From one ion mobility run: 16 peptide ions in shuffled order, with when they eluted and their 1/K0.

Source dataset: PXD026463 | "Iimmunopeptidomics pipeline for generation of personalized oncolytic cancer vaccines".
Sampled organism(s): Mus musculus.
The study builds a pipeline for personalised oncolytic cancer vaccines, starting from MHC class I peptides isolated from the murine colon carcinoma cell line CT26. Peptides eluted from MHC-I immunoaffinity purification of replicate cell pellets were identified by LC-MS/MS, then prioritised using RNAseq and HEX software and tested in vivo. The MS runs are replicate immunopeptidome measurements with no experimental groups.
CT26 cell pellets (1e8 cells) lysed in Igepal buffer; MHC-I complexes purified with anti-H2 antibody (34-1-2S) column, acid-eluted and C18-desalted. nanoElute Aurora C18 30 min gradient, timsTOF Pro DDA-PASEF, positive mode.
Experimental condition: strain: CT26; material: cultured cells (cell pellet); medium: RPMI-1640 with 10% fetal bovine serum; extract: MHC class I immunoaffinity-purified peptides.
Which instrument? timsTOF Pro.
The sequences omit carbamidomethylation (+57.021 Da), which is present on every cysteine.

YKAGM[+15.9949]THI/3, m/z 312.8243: 2.9 min, 1/K0 0.712
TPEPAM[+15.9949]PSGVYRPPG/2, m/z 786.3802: 14.8 min, 1/K0 1.044
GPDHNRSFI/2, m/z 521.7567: 12.7 min, 1/K0 0.874
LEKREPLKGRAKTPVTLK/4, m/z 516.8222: 9.6 min, 1/K0 0.868
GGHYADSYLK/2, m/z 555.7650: 12.8 min, 1/K0 0.929
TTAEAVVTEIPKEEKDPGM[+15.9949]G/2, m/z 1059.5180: 16.8 min, 1/K0 1.272
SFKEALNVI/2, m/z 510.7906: 21.0 min, 1/K0 0.872
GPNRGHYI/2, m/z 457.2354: 0.6 min, 1/K0 0.811
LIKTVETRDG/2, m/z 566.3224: 14.8 min, 1/K0 0.930
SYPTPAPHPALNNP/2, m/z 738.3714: 15.5 min, 1/K0 1.034
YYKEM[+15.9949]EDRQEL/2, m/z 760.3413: 10.6 min, 1/K0 1.051
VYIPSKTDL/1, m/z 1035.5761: 17.1 min, 1/K0 1.054
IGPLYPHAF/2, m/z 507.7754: 21.4 min, 1/K0 0.882
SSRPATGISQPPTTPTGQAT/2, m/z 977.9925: 13.8 min, 1/K0 1.145
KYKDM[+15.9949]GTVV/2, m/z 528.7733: 3.5 min, 1/K0 0.885
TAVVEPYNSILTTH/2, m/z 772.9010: 21.6 min, 1/K0 1.064